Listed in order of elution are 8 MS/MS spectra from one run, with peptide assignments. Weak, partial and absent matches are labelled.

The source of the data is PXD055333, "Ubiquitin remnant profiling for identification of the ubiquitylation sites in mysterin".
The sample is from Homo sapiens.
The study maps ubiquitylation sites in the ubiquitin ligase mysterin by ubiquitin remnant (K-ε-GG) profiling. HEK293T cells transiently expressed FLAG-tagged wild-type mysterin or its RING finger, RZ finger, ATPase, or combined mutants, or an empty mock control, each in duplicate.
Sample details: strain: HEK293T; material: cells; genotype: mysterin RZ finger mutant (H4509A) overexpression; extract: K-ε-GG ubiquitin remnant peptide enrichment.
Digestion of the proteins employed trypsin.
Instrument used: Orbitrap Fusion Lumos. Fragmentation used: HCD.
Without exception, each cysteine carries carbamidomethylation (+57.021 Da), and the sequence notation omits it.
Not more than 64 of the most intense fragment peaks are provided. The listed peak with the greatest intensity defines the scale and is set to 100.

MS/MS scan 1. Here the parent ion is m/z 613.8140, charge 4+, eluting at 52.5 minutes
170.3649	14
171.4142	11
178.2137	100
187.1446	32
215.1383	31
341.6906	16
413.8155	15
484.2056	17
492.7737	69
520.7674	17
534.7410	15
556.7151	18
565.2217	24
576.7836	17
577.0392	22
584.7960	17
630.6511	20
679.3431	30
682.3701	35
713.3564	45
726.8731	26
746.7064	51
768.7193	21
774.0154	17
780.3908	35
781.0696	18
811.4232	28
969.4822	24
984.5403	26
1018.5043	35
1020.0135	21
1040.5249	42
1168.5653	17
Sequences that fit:
1) ITTTFGEHLNAVQASAEHQK[GG]R: 0.90
Calculated monoisotopic mass: 2451.2255 Da
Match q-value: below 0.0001
Peak annotations:
mz,ion
187.1446,a2
215.1383,b2
341.6906,y4^2+
520.7674,y8^2+
584.7960,y9^2+
679.3431,b19^3+
682.3701,y4
726.8731,y12^2+
746.7064,y19^3+
780.3908,y20^3+
811.4232,y5
969.4822,y7
1018.5043,b19^2+
1040.5249,y8
1168.5653,y9

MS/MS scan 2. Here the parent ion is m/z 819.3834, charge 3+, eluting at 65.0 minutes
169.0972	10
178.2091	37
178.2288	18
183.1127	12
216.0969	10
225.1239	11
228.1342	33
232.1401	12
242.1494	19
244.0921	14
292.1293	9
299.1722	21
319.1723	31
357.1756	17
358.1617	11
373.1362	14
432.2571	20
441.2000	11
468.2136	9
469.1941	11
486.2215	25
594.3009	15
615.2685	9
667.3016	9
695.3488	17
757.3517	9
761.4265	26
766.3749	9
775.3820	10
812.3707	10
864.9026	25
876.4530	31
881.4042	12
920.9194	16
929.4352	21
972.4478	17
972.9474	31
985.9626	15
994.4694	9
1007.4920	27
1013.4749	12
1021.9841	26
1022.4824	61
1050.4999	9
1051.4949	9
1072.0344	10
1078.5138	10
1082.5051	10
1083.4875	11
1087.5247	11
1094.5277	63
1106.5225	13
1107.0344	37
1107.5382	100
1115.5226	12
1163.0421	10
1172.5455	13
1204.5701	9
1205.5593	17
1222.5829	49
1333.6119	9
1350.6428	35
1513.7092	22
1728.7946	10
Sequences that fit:
1) INEELESQYQQSMDSK[GG]LSGR: 0.99
Calculated monoisotopic mass: 2455.1285 Da
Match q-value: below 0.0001
Peak annotations:
mz,ion
216.0969,int SQ
228.1342,b2
232.1401,y2
244.0921,int NE
292.1293,int QY
319.1723,y3
357.1756,b3
373.1362,int NEE
432.2571,y4
468.2136,b4-18
469.1941,b4-17
486.2215,b4
757.3517,y12^2+
761.4265,y6
864.9026,y14^2+
876.4530,y7
985.9626,y16^2+
1007.4920,y8
1094.5277,y9
1204.5701,y10-18
1205.5593,y10-17
1222.5829,y10
1333.6119,y11-17
1350.6428,y11
1513.7092,y12
1728.7946,y14

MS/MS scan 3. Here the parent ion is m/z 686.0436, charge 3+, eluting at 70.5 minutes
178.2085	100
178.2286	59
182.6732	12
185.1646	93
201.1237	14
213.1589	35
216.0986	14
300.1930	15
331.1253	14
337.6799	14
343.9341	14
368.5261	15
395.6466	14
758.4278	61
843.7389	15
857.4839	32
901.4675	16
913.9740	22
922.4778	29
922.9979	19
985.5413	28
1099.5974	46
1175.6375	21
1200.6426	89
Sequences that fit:
1) VLSLDTNITNQVNK[GG]LNR: 0.90
Calculated monoisotopic mass: 2055.1073 Da
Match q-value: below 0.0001
Peak annotations:
mz,ion
185.1646,a2
201.1237,int LS
213.1589,b2
216.0986,int TN
300.1930,b3
331.1253,int DTN
758.4278,y5
857.4839,y6
913.9740,y15-17^2+
922.4778,y15^2+
985.5413,y7
1099.5974,y8
1200.6426,y9

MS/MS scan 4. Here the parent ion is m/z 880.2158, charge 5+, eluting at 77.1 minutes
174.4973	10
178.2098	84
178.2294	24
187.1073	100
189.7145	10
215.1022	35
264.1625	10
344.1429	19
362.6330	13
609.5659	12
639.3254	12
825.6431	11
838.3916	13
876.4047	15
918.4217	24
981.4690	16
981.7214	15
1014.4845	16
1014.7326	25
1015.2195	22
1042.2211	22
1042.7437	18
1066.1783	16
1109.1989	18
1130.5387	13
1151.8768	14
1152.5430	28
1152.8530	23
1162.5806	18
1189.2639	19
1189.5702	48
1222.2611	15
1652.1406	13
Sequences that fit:
1) DVEMGNSVIEENEMKKPYQLIAQDNETEKPIDSETK[GG]M: 0.20
2) DVEMGNSVIEENEMKK[GG]PYQLIAQDNETEKPIDSETKM: 0.15
3) DVEMGNSVIEENEMK[GG]KPYQLIAQDNETEKPIDSETKM: 0.15
4) DVEMGNSVIEENEMKKPYQLIAQDNETEK[GG]PIDSETKM: 0.05
The fragments leave the site open.
Peak annotations under the best match:
mz,ion
187.1073,a2
215.1022,b2
344.1429,b3
1152.5430,y19^2+
1162.5806,y9
1222.2611,y30^3+

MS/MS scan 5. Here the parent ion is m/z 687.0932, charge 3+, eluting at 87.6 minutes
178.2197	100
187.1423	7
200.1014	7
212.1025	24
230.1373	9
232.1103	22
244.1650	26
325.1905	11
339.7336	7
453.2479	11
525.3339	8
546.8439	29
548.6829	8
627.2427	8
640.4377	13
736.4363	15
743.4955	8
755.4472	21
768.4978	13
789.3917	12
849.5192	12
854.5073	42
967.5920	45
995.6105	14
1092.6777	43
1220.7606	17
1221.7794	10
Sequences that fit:
1) GLEKAKVIQPDGVLLLLPR: 0.60
Peak annotations:
mz,ion
546.8439,y10^2+
967.5920,b9
995.6105,y9
1092.6777,y10

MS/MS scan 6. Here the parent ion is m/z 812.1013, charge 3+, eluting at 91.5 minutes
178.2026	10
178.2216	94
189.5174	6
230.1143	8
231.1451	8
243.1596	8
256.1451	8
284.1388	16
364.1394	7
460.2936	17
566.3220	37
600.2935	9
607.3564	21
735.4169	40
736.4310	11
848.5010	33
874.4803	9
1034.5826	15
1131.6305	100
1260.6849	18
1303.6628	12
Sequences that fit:
1) GLSK[GG]GFGLATQEPWIQFATIR: 0.90
Calculated monoisotopic mass: 2433.2805 Da
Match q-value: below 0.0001
Peak annotations:
mz,ion
230.1143,int TQ
256.1451,int PW-28
284.1388,int PW
460.2936,y4
566.3220,y9^2+
607.3564,y5
735.4169,y6
848.5010,y7
874.4803,b8
1034.5826,y8
1131.6305,y9
1260.6849,y10
1303.6628,b12

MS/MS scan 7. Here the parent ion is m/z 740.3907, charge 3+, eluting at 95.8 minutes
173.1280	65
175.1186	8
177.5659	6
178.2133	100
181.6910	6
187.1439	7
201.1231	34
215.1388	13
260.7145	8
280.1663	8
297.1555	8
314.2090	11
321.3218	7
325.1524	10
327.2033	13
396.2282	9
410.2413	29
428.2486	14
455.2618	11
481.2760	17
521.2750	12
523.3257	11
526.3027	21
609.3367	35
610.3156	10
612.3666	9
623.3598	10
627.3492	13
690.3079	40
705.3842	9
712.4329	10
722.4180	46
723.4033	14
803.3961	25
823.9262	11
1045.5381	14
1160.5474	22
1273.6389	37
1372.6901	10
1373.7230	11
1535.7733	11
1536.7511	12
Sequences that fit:
1) TVLELQYVLDK[GG]LGDDEVR: 0.99
Calculated monoisotopic mass: 2218.1481 Da
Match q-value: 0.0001
Peak annotations:
mz,ion
173.1280,a2
175.1186,y1
201.1231,b2
314.2090,b3
690.3079,y6
803.3961,y7
1045.5381,y8
1160.5474,y9
1273.6389,y10
1372.6901,y11
1535.7733,y12

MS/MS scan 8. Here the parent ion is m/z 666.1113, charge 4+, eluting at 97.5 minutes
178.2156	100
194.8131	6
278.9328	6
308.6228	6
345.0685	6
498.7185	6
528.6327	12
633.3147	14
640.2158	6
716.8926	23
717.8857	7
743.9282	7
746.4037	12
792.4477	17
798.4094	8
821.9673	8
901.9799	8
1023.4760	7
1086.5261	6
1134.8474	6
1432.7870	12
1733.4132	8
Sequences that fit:
1) LK[GG]DALLDHDLALPLCLLMAQQR: 0.60
Peak annotations:
mz,ion
633.3147,y5
716.8926,b12^2+
746.4037,y6
821.9673,b14^2+
901.9799,b15^2+
1432.7870,b12